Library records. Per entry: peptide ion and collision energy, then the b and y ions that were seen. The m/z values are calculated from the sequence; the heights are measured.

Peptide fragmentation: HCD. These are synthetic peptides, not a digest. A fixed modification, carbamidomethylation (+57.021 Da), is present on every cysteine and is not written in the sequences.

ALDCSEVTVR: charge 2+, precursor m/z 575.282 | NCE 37
175.119 | 270 <y1>
185.128 | 360 <b2>
274.187 | 90 <y2>
300.155 | 130 <b3>
375.235 | 250 <y3>
425.708 | 20 <y7++>
474.303 | 340 <y4>
603.346 | 250 <y5>
690.378 | 679 <y6>
850.409 | 609 <y7>
965.436 | 999 <y8>
1078.520 | 20 <y9>

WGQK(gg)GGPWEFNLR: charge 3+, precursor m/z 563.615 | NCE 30
175.119 | 130 <y1>
244.108 | 40 <b2>
275.161 | 50 <y4++>
288.203 | 70 <y2>
336.167 | 20 <b5++>
372.167 | 60 <b3>
402.246 | 230 <y3>
413.204 | 30 <b7++>
481.248 | 370 <y7++>
506.243 | 30 <b8++>
509.759 | 30 <y8++>
549.314 | 999 <y4>
614.305 | 70 <b4>
659.339 | 100 <y10++>
671.326 | 30 <b5>
678.357 | 949 <y5>
723.368 | 60 <y11++>
728.347 | 220 <b6>
751.879 | 110 <y12++>
825.400 | 60 <b7>
864.436 | 460 <y6>
961.489 | 130 <y7>
1011.480 | 70 <b8>
1018.510 | 70 <y8>
1075.532 | 150 <y9>
1140.522 | 20 <b9>

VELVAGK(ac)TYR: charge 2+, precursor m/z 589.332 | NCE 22
175.119 | 10 <y1>
229.118 | 599 <b2>
338.182 | 40 <y2>
342.202 | 569 <b3>
418.735 | 20 <y7++>
439.230 | 80 <y3>
441.271 | 250 <b4>
475.277 | 320 <y8++>
512.308 | 180 <b5>
539.798 | 70 <y9++>
609.336 | 40 <y4>
666.357 | 549 <y5>
737.394 | 999 <y6>
739.435 | 40 <b7>
836.462 | 440 <y7>
840.483 | 20 <b8>
949.547 | 509 <y8>
1078.589 | 40 <y9>

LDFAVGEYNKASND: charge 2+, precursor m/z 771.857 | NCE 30
134.045 | 70 <y1>
229.118 | 519 <b2>
248.088 | 220 <y2>
335.120 | 60 <y3>
376.187 | 999 <b3>
406.157 | 20 <y4>
447.224 | 749 <b4>
534.252 | 270 <y5>
546.292 | 120 <b5>
603.314 | 30 <b6>
648.295 | 240 <y6>
732.356 | 60 <b7>
811.358 | 270 <y7>
895.420 | 30 <b8>
940.401 | 120 <y8>
997.422 | 949 <y9>
1096.491 | 340 <y10>
1167.528 | 140 <y11>
1208.595 | 60 <b11>
1295.627 | 40 <b12>
1314.596 | 30 <y12>

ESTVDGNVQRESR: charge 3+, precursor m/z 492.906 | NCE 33
175.119 | 30 <y1>
217.082 | 20 <b2>
262.151 | 40 <y2>
387.714 | 20 <y6++>
391.194 | 10 <y3>
444.736 | 20 <y7++>
473.247 | 589 <y8++>
530.760 | 999 <y9++>
580.294 | 300 <y10++>
630.818 | 200 <y11++>
674.334 | 60 <y12++>

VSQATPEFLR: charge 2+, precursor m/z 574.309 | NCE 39
175.119 | 300 <y1>
187.108 | 70 <b2>
288.203 | 60 <y2>
315.166 | 40 <b3>
331.187 | 120 <y5++>
386.203 | 20 <b4>
435.271 | 250 <y3>
487.251 | 60 <b5>
564.314 | 120 <y4>
661.367 | 999 <y5>
762.414 | 350 <y6>
833.452 | 629 <y7>
961.510 | 100 <y8>
1048.542 | 120 <y9>

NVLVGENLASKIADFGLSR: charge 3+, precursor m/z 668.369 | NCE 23
214.119 | 320 <b2>
327.203 | 230 <b3>
426.271 | 90 <b4>
432.257 | 20 <y4>
563.317 | 40 <b11++>
579.325 | 50 <y5>
582.822 | 10 <y11++>
612.335 | 10 <b6>
619.859 | 10 <b12++>
655.377 | 10 <b13++>
694.352 | 60 <y6>
696.386 | 20 <y13++>
712.891 | 20 <b14++>
760.907 | 30 <y14++>
765.389 | 80 <y7>
789.418 | 559 <y15++>
838.952 | 589 <y16++>
839.462 | 500 <b8>
878.473 | 10 <y8>
895.494 | 999 <y17++>
1125.626 | 10 <b11>

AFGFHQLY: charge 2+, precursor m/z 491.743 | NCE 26
182.081 | 549 <y1>
219.113 | 310 <b2>
276.134 | 50 <b3>
295.165 | 50 <y2>
344.664 | 20 <b6++>
382.690 | 10 <y6++>
401.206 | 20 <b7++>
423.224 | 30 <y3>
456.224 | 210 <y7++>
560.283 | 120 <y4>
688.320 | 120 <b6>
707.351 | 60 <y5>
764.373 | 999 <y6>
801.404 | 330 <b7>
911.441 | 140 <y7>

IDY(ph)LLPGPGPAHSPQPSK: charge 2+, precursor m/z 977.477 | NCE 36
147.113 | 50 <y1>
229.118 | 70 <b2>
234.145 | 20 <y2>
331.198 | 180 <y3>
472.148 | 999 <b3>
551.786 | 30 <y11++>
556.309 | 90 <y5>
580.296 | 40 <y12++>
585.232 | 260 <b4>
628.823 | 100 <y13++>
643.341 | 100 <y6>
780.400 | 50 <y7>
948.490 | 60 <y9>
1005.511 | 50 <y10>
1102.564 | 110 <y11>
1159.585 | 100 <y12>
1256.638 | 589 <y13>

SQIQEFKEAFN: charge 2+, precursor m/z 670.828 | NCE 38
133.061 | 240 <y1>
216.098 | 999 <b2>
280.129 | 90 <y2>
329.182 | 130 <b3>
431.227 | 10 <b7++>
457.241 | 10 <b4>
480.209 | 10 <y4>
586.283 | 30 <b5>
608.304 | 70 <y5>
733.352 | 40 <b6>
755.372 | 50 <y6>
884.415 | 30 <y7>
990.489 | 20 <b8>
1012.473 | 10 <y8>
1061.526 | 20 <b9>

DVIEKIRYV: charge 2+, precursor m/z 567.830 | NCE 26
215.103 | 460 <b2>
281.150 | 60 <y2>
328.187 | 220 <b3>
339.719 | 50 <y5++>
404.240 | 110 <y6++>
427.758 | 140 <b7++>
437.251 | 170 <y3>
457.229 | 110 <b4>
460.782 | 999 <y7++>
509.290 | 150 <b8++>
510.316 | 240 <y8++>
550.335 | 410 <y4>
585.324 | 20 <b5>
678.430 | 450 <y5>
698.408 | 60 <b6>
807.472 | 739 <y6>
854.509 | 50 <b7>
920.556 | 380 <y7>

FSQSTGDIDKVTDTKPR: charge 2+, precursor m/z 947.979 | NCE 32
175.119 | 90 <y1>
235.108 | 70 <b2>
272.172 | 360 <y2>
363.166 | 100 <b3>
400.267 | 100 <y3>
450.198 | 100 <b4>
501.314 | 999 <y4>
551.246 | 20 <b5>
586.835 | 30 <y10++>
608.267 | 20 <b6>
616.341 | 130 <y5>
644.349 | 30 <y11++>
672.859 | 100 <y12++>
717.389 | 440 <y6>
723.294 | 70 <b7>
723.383 | 110 <y13++>
766.899 | 300 <y14++>
816.457 | 310 <y7>
830.929 | 180 <y15++>
836.378 | 50 <b8>
874.445 | 280 <y16++>
944.552 | 430 <y8>
951.405 | 40 <b9>
1059.579 | 420 <y9>
1079.500 | 30 <b10>
1172.663 | 300 <y10>
1178.569 | 120 <b11>
1287.690 | 150 <y11>
1344.712 | 370 <y12>
1394.643 | 220 <b13>
1445.759 | 220 <y13>
1532.792 | 200 <y14>
1623.786 | 70 <b15>